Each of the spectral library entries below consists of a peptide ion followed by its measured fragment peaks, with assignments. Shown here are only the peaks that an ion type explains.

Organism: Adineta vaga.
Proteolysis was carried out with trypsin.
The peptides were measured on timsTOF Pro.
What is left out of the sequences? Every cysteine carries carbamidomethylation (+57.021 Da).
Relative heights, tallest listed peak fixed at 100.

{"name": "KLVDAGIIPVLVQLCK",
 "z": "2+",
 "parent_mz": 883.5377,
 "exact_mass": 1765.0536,
 "masses": [307.142, 420.230, 456.283, 527.315, 548.292, 584.342, 647.355, 697.429, 760.447, 810.508, 875.036, 956.560, 1069.639, 1119.719, 1239.739, 1766.062],
 "heights": [3, 1, 2, 3, 2, 1, 2, 5, 2, 10, 2, 12, 4, 3, 1, 100],
 "ann": ["y2", "y3", "b4", "b5", "y4", "b6", "y5", "b7", "y6", "b8", "prec-NH3^2", "y8", "y9", "b11", "y11", "prec"]}
Assignment confidence: 0.99

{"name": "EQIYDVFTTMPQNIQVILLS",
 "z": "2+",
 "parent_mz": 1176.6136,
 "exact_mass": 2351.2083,
 "masses": [371.194, 453.244, 516.247, 534.256, 581.301, 631.271, 649.283, 672.431, 680.376, 730.344, 748.352, 877.406, 895.422, 996.468, 1079.503, 1097.522, 1124.670, 1210.546, 1228.560, 1680.795, 1808.863, 1889.921, 1907.924, 2002.996, 2021.009, 2116.068],
 "heights": [15, 10, 9, 11, 28, 26, 20, 11, 45, 25, 100, 11, 71, 38, 36, 35, 84, 47, 55, 19, 18, 8, 86, 8, 71, 19],
 "ann": ["b3", "int PQNI", "b4-H2O", "b4", "int PQNIQ", "b5-H2O", "b5", "y6", "int PQNIQV", "b6-H2O", "b6", "b7-H2O", "b7", "b8", "b9-H2O", "b9", "y10", "b10-H2O", "b10", "b14", "b15", "b16-H2O", "b16", "b17-H2O", "b17", "b18-H2O"]}
Assignment confidence: 0.99

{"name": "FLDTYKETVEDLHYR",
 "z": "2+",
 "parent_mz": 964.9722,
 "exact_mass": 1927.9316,
 "masses": [358.171, 477.231, 588.323, 703.354, 777.373, 834.897, 956.479, 1032.522, 1161.559, 1272.624, 1289.659, 1452.734, 1928.943],
 "heights": [1, 1, 4, 4, 2, 2, 4, 1, 6, 1, 1, 2, 100],
 "ann": ["b3-H2O", "b4", "y4", "y5", "y12^2", "y13^2", "prec-NH3^2", "y8", "y9", "y10-NH3", "y10", "y11", "prec"]}
Assignment confidence: 0.99